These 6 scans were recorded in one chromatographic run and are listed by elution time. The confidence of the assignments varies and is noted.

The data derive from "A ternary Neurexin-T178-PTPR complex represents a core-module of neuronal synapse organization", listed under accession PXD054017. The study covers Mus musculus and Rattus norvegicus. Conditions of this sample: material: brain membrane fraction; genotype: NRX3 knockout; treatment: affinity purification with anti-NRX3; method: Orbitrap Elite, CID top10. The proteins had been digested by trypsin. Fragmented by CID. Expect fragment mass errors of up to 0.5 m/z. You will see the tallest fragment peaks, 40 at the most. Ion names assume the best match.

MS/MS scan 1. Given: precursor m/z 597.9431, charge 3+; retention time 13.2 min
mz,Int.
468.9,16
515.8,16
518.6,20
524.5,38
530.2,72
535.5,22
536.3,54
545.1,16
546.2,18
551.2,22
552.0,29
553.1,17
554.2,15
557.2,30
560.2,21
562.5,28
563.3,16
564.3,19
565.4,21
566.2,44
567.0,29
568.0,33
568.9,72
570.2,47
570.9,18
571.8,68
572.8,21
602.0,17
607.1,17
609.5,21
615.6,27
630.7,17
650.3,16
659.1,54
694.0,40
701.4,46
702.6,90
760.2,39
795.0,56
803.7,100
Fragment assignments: -
Possible peptides: not identified

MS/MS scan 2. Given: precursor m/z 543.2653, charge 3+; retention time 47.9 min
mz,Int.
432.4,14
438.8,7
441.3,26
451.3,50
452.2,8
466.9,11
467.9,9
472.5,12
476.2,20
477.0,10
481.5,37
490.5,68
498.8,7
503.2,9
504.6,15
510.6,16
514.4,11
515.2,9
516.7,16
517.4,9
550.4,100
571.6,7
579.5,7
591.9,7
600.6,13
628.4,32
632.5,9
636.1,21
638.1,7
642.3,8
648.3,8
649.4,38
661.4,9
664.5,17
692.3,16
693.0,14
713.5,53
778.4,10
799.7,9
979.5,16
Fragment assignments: 441.3 (b9-H3PO4++), 451.3 (y3), 452.2 (y3 isotope), 466.9 (y8++), 476.2 (y12+++), 490.5 (b9++), 510.6 (p-H3PO4+++), 514.4 (y13+++), 550.4 (y4), 579.5 (y10-H3PO4++), 628.4 (y10++), 636.1 (y11-H3PO4++), 649.4 (y5), 664.5 (y12-H3PO4++), 713.5 (y12++), 778.4 (y6), 979.5 (b9)
Possible peptides:
* SDGLRS[+79.9663]PGEVVYLR (strong, 95%)
Formula: C67H111N20O25P | Matched intensity: 66% | Backbone bonds with an ion: 8 of 13

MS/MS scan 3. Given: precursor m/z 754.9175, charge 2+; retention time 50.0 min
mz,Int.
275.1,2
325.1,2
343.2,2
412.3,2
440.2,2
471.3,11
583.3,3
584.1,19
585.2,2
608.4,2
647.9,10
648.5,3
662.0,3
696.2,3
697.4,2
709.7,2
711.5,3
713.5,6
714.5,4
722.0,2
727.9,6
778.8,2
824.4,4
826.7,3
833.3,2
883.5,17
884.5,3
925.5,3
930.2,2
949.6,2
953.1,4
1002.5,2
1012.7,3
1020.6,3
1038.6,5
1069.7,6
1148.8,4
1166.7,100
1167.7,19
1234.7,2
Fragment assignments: 325.1 (b3-H2O), 343.2 (b3), 412.3 (a4), 471.3 (y5), 584.1 (y12++), 608.4 (b6-H2O), 647.9 (y13++), 713.5 (y7), 826.7 (y8), 883.5 (y9), 884.5 (y9 isotope), 925.5 (b9), 1012.7 (y10), 1020.6 (b10-H2O), 1038.6 (b10), 1069.7 (y11), 1148.8 (y12-H2O), 1166.7 (y12), 1167.7 (y12 isotope), 1234.7 (b12)
Possible peptides:
* [+27.9949]-SVKPGEGLELPVGAK (moderate, 65%)
* S[+27.9949]VKPGEGLELPVGAK (very weak, 20%)
* SVK[+27.9949]PGEGLELPVGAK (very weak, 5%)
The peaks do not settle the modification site.

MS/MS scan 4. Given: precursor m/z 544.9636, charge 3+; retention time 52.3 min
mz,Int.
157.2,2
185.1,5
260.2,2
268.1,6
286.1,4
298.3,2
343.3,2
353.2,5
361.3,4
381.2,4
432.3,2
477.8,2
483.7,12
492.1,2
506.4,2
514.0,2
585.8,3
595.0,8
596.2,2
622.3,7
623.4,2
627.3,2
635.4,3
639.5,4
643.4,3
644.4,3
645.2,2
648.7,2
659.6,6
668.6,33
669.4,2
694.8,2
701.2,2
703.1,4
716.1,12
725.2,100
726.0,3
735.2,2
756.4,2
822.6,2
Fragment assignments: 185.1 (b2), 483.7 (y13+++), 595.0 (y11++), 622.3 (y5), 623.4 (y5 isotope), 639.5 (b6), 668.6 (y12++), 716.1 (y13-H2O++), 725.2 (y13++), 822.6 (y7)
Possible peptides:
* ALLFGHTASITC[+71.0371]LSK (moderate, 70%)

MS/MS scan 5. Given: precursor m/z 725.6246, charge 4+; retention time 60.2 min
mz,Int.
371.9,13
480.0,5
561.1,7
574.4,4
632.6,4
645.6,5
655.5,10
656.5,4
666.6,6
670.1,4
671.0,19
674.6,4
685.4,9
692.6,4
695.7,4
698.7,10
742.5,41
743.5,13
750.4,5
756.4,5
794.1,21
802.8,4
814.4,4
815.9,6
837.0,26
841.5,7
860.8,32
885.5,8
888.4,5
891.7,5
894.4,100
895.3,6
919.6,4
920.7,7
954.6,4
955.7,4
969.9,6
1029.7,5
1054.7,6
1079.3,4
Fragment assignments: 371.9 (y7++), 574.4 (y5), 655.5 (y12++), 742.5 (y7), 743.5 (y7 isotope), 794.1 (y21+++), 837.0 (y22+++), 860.8 (y23+++), 894.4 (y24+++), 954.6 (y9), 1029.7 (b18++), 1079.3 (b19++)
Possible peptides:
* SMTAELEELVDKDKPEEIVPASKPSR with an M+1 precursor (very strong, 99%)
Formula: C124H208N32O45S | Matched intensity: 62% | Backbone bonds with an ion: 9 of 25 | From protein: Isoform 3 of SH3 and multiple ankyrin repeat domains protein 2 (Shank2, Q9QX74-3) | Protein's organism: Rattus norvegicus

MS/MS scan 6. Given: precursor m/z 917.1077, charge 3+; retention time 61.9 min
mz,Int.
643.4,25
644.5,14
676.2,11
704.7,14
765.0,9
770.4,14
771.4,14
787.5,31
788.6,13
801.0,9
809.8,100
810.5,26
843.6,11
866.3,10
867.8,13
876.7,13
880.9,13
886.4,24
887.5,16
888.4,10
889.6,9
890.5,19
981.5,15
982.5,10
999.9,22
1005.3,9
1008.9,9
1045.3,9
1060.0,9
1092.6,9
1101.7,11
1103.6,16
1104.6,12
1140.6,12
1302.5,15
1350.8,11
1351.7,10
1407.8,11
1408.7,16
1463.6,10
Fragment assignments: 643.4 (y6), 644.5 (y6 isotope), 771.4 (y7), 886.4 (y8), 887.5 (y8 isotope), 1103.6 (b10), 1104.6 (b10 isotope)
Possible peptides:
* IVDTTDDETLTEEWTLDQPVAQTK with an M+1 precursor (strong, 90%)
Formula: C118H186N28O47 | Matched intensity: 19% | Backbone bonds with an ion: 4 of 23 | From protein: Bridge-like lipid transfer protein family member 1 (Bltp1, A2AAE1) | Protein's organism: Mus musculus